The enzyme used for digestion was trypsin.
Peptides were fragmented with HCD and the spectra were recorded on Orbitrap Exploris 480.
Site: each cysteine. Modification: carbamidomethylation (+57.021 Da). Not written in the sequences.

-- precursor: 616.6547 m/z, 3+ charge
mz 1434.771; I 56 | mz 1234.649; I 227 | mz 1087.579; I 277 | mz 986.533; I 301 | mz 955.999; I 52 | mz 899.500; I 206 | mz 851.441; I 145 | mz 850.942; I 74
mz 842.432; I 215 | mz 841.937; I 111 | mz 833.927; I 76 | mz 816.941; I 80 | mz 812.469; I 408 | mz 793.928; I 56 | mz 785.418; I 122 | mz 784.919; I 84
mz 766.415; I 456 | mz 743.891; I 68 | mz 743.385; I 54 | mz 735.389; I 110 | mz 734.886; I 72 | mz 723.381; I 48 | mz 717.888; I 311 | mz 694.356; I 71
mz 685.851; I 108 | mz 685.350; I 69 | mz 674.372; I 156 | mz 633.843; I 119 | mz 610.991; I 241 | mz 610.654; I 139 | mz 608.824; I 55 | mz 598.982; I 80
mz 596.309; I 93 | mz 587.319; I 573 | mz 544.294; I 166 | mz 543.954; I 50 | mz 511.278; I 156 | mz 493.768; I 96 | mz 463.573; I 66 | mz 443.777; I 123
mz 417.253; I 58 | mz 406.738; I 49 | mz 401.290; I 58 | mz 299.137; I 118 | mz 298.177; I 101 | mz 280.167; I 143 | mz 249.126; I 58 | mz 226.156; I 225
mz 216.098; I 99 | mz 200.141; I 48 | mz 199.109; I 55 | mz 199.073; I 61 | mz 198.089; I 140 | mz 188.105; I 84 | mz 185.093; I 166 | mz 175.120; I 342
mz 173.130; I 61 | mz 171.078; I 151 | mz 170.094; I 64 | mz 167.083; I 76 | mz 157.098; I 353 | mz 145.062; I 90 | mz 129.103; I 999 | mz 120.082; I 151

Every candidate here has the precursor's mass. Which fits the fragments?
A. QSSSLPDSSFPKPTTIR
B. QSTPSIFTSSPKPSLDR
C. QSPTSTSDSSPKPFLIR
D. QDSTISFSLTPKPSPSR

It's B: QSTPSIFTSSPKPSLDR. b and y ions matched to peaks: 3 for A, 16 for B, 7 for C and 1 for D.

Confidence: 0.99
Marked peaks:
120.082  Imm-F
157.098  internal PS-CO
167.083  internal PS-H2O
175.120  y(1)
185.093  internal PS
188.105  a(2)
198.089  b(2)-H2O
199.073  b(2)-NH3
199.109  internal TP
216.098  b(2)
226.156  internal PK
249.126  internal FT
280.167  internal PSI-H2O
298.177  internal PSI
299.137  b(3)-H2O
406.738  y(7)^2
493.768  y(9)^2
511.278  y(14)^3
544.294  y(10)^2
587.319  y(5)
596.309  b(6)-H2O
608.824  y(11)-H2O^2
610.654  parent-H2O^3
610.991  parent-H2O^3+i
674.372  y(12)^2
717.888  y(13)^2
766.415  y(14)^2
812.469  y(7)
816.941  y(15)^2
899.500  y(8)
986.533  y(9)
1087.579  y(10)
1234.649  y(11)
1434.771  y(13)